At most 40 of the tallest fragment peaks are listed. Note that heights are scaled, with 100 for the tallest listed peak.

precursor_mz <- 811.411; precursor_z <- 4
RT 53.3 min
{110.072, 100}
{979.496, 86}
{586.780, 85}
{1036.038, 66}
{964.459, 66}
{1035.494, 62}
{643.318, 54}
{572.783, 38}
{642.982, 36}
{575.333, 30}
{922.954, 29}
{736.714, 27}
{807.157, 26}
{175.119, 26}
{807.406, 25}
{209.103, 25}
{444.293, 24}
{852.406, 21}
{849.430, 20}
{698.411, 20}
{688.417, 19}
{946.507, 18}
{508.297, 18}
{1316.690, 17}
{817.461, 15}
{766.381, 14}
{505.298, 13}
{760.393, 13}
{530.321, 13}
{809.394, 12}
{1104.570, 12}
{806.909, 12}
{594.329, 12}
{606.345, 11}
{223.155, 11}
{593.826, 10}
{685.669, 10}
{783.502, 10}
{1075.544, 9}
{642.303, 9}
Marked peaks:
imm. H: 110.072
y1+: 175.119
internal-AH: 209.103
y4+: 444.293
b2+: 505.298
y5+: 575.333
b8++: 586.780
b3+: 606.345
b14+++: 642.982
b9++: 643.318
b15+++: 685.669
y6+: 688.417
y18+++: 736.714
y19+++: 760.393
b17+++: 766.381
parent-H2O++++: 806.909
parent-NH3++++: 807.157
parent-NH3++++ isotope: 807.406
b18+++: 809.394
y7+: 817.461
b5+: 849.430
b19+++: 852.406
y15++: 922.954
y8+: 946.507
b6+: 964.459
y16++: 979.496
b7+: 1035.494
y17++: 1036.038
y9+: 1075.544
y18++: 1104.570
y11+: 1316.690
Top candidate: [+229.1629]-QFTQDDAHILC[+57.0215]RPDQLEEEIMGVIR
Probability correct: 99%
Could also be: none
Modifications: a TMT 6/10/11-plex tag on the N-terminus and carbamidomethylation on C11; Chemical formula: C136[13C]4H225N38[15N]O45S2; Explained intensity: 88%; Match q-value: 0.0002; From protein: Threonine--tRNA ligase (thrS, A0ABX6NJM7); Residues: 377-401; Species: Oceanidesulfovibrio marinus; Precursor neutral mass: 3241.615 Da

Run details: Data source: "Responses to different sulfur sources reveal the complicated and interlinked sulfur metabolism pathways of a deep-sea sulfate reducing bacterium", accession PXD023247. Derived from Oceanidesulfovibrio marinus. Conditions of this sample: run type: fraction series; strain: CS1; material: cells. The protein sample was treated with trypsin for digestion. Acquisition: HCD on Q Exactive Plus.